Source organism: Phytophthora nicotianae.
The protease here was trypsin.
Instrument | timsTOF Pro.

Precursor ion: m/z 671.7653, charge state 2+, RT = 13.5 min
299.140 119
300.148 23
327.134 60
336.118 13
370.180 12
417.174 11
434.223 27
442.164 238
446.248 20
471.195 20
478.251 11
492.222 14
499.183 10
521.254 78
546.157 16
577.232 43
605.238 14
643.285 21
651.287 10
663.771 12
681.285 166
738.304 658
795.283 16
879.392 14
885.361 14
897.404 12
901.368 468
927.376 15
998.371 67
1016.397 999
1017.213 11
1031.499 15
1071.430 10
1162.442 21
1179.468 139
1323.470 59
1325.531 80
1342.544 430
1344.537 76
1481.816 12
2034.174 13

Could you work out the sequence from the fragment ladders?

Precursor m/z 671.7653 at 2+ works out to 1341.516 Da neutral mass.

Series: y; read from: C-terminus; start: water plus a proton (19.018):
y ion 434.223: +415.205 = a stretch of undetermined residues
y ion 521.254: +87.031 = S
y ion 681.285: +160.031 = C(+57.02)
y ion 738.304: +57.019 = G
y ion 901.368: +163.064 = Y
y ion 1016.397: +115.029 = D
y ion 1179.468: +163.071 = Y
From the final y ion to the whole peptide (MH+): 163.06 = Y

b ladder, read from the N-terminal end, beginning with a proton (1.007):
b2 327.134: +326.127 = a mass that would fit Y + Y
b3 442.164: +115.030 = D
b4 605.238: +163.074 = Y

Reading, N- to C-terminus: YYDYGC(cam)S<415.205> (unresolved stretches are given as masses).

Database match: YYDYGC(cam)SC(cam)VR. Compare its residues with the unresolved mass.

415.205 Da is C(cam)VR, whose residues add up to 415.200.
Its calculated mass is 1341.512 Da, and the precursor gives 1341.516.

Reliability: 0.99
Ions assigned:
434.223,y3
521.254,y4
681.285,y5
738.304,y6
901.368,y7
1016.397,y8
1179.468,y9
327.134,b2
442.164,b3
605.238,b4
998.371,y8-H2O
1162.442,y9-NH3
299.140,a2
577.232,a4
499.183,int. YDYG